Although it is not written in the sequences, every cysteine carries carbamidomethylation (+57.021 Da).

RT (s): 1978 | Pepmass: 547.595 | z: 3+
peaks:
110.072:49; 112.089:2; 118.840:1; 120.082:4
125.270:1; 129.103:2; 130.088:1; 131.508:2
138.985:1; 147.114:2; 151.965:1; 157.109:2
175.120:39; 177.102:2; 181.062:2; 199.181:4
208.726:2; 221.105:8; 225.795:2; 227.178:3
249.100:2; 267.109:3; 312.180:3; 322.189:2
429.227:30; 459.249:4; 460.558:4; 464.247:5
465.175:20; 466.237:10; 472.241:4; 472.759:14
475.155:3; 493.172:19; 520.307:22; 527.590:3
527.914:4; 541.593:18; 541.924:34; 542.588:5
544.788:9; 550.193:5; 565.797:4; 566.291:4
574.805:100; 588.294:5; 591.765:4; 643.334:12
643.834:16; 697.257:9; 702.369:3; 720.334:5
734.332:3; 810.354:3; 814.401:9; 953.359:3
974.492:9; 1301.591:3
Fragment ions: 175.12 y1 +R, 312.18 y2 +H, 459.25 y3 +F, 588.29 y4 +E, 472.76 y7^2 +ISR, 574.81 y9^2 +GF, 643.33 y10^2 +H, 429.23 y10^3, 472.24 y11^3 +E, 493.17 b4, 550.19 b5 +G, 697.26 b6 +F, 591.77 b10^2, 157.11 y1-H2O, 814.40 y6-NH3, 464.25 y7-NH3^2, 565.80 y9-H2O^2, 566.29 y9-NH3^2, 475.16 b4-H2O, 465.18 a4, 541.59 parent-H2O^3, 249.10 int. EH-H2O, 267.11 int. EH, 110.07 imm(H), 112.09 imm(R-NH3), 120.08 imm(F), 541.92 parent-H2O^3+i, 643.83 y10^2+i
Likeliest peptide: (pyro)-QDEHGFISREFHR - confident
Modified residues: cyclisation to pyroglutamate on the N-terminus; Formula: C72H101N23O22; Monoisotopic mass: 1639.7492 Da; Intensity explained: 78%; Protein: Alpha-crystallin B chain (CRYAB, P02511); Location: 108-120; Protein's organism: Homo sapiens; Order not fixed by the main ion series: Q1-D2, I7-R9

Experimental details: The sample analysed here came from Homo sapiens. Cleaved with trypsin. Tandem mass spectra were obtained by HCD.